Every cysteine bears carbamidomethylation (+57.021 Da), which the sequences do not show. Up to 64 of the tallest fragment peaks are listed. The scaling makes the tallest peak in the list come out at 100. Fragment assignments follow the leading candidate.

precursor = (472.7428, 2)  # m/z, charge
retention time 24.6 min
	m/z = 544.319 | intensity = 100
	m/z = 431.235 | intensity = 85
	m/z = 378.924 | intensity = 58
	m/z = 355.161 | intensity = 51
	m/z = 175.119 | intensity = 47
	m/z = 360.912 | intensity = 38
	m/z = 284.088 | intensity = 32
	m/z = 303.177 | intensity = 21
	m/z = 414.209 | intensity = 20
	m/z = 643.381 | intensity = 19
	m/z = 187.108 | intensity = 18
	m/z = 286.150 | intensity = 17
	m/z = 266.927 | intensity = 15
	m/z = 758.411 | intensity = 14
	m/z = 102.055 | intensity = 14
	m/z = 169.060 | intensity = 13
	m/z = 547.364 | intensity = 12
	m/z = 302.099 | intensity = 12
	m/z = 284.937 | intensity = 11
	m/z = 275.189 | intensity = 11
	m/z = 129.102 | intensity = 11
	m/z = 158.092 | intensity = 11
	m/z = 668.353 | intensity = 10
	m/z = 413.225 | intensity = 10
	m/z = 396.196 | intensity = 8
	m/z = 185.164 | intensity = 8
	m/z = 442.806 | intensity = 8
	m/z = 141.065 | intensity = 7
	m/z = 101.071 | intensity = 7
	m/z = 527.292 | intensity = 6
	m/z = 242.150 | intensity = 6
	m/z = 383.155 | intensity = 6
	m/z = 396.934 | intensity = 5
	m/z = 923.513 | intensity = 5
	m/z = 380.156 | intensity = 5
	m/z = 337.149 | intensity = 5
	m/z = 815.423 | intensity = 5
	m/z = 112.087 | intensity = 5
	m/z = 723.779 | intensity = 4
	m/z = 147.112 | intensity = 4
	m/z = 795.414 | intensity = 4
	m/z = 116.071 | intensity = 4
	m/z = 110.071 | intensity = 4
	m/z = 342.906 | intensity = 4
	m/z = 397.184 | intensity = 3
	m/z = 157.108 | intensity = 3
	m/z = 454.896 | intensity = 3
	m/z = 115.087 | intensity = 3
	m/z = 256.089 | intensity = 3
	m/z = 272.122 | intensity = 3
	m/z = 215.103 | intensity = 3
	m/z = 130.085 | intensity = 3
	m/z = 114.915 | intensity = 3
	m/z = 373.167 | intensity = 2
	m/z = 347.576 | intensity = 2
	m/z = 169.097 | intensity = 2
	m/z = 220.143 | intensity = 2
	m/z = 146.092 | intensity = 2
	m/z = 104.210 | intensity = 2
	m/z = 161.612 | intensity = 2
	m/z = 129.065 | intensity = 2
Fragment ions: {"175.119": "y1", "303.177": "y2", "431.235": "y3", "544.319": "y4", "643.381": "y5", "758.411": "y6", "302.099": "b3", "157.108": "y1-H2O", "158.092": "y1-NH3", "286.150": "y2-NH3", "413.225": "y3-H2O", "414.209": "y3-NH3", "527.292": "y4-NH3", "169.060": "b2-H2O", "284.088": "b3-H2O", "383.155": "b4-H2O", "102.055": "a1", "187.108": "int(DV-CO)", "215.103": "int(DV)", "242.150": "int(IQ)", "272.122": "int(GDV)", "101.071": "Imm-Q", "112.087": "Imm-R-NH3"}
What it could be:
#1 EGDVIQQR (prob. 99%)
Molecular formula: C38H65N13O15
Calculated monoisotopic mass: 943.4723 Da
Matched intensity: 59%
Backbone bonds with an ion: 6 of 7
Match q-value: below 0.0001
Measured neutral mass: 943.471 Da
Order not shown by the fragments: E1-G2

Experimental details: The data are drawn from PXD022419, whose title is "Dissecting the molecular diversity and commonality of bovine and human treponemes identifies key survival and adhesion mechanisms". Conditions of this sample: material: cell pellet. The peptides come from proteins digested with trypsin. Mass spectrometer used: Q Exactive.